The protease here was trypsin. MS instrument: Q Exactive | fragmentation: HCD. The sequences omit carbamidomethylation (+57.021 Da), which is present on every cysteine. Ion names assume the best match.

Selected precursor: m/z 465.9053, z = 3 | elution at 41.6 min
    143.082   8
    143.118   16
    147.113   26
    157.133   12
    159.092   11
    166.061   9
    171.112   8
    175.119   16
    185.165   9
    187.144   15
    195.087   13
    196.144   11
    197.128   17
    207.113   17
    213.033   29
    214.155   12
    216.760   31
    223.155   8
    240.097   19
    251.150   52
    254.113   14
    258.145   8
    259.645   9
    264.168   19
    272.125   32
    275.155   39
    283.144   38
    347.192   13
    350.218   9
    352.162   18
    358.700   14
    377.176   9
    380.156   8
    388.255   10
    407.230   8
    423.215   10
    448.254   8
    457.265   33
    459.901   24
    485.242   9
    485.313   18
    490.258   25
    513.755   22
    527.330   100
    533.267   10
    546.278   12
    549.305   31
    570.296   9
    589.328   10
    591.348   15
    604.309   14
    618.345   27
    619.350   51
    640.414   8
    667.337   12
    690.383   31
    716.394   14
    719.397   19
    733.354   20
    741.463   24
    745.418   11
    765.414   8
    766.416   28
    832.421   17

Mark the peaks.
y1 147.113, y3 347.192, y4 533.267, y5 604.309, y6 733.354, y7 832.421, y8++ 485.242, y9++ 513.755, y10++ 570.296, y2-H2O 258.145, b2-NH3 240.097, b5-H2O 546.278, b8-H2O++ 423.215, prec-H2O+++ 459.901, imm. W 159.092

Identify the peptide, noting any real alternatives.
QQLGHVEAWAEK
P(correct): 0.99
Also possible: -

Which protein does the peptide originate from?
Afadin (AFDN, A0A3Q1M9W3), residues 814 to 825.

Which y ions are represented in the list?
y1, y3, y4, y5, y6, y7, y8, y9 and y10.

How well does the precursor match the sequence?
Using the theoretical m/z of 465.9054, one obtains an error of -0.1 ppm.

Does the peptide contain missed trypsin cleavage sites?
No, none.